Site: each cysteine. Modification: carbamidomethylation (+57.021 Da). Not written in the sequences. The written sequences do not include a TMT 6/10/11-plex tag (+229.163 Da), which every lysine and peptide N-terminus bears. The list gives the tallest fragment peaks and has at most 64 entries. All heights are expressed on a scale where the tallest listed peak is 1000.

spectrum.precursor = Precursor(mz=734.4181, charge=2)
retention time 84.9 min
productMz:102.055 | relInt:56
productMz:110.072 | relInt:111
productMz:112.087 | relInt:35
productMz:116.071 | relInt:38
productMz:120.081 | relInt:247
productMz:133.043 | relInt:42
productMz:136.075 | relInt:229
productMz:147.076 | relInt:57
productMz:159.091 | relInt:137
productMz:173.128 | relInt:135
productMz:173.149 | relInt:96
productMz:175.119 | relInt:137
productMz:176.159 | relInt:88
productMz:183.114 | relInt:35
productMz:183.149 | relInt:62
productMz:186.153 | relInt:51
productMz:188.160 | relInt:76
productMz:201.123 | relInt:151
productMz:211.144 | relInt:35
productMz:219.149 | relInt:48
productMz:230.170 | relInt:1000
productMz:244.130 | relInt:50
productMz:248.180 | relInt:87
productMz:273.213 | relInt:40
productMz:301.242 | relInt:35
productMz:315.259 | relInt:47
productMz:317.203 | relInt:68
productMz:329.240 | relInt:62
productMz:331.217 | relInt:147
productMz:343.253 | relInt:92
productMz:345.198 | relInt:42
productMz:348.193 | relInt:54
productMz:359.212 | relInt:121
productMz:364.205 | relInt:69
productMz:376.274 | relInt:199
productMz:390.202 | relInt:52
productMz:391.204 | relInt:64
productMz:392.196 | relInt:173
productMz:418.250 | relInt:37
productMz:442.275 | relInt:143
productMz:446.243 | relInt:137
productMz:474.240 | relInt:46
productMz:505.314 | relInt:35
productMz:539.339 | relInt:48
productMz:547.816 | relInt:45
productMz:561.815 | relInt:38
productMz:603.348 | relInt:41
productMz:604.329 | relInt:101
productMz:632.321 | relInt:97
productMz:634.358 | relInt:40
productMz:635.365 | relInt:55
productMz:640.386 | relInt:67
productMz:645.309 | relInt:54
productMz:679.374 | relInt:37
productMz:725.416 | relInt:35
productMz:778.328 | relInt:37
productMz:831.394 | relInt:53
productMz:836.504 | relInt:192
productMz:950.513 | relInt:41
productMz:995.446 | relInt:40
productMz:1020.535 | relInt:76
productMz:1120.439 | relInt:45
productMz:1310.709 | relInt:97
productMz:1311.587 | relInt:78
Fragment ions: 376.274 (y1), 539.339 (y2), 640.386 (y3), 836.504 (y5), 359.212 (b1), 446.243 (b2), 632.321 (b3), 331.217 (a1), 418.250 (a2), 604.329 (a3), 725.416 (parent-H2O++), 102.055 (imm. E), 136.075 (imm. Y), 159.091 (imm. W), 230.170 (whole tag)
Candidate sequences:
  ESWPVTYK	0.99
Modified residues: only the fixed ones
Elemental formula: C64[13C]8H108N12[15N]2O18
Share of listed intensity explained: 44%
Cleavages seen: 6 of 7
From protein: Ig mu chain C region (IGHM, A0A3Q2H908)
Organism: Equus caballus
Neutral mass: 1466.822 Da

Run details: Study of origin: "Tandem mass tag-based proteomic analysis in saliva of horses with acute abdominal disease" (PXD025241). Source organism: Equus caballus. Sample conditions: material: saliva; mixed conditions: acute abdominal disease and healthy horses with pooled internal standard. Digestion enzyme: trypsin. What were the spectra measured on? Q Exactive Plus.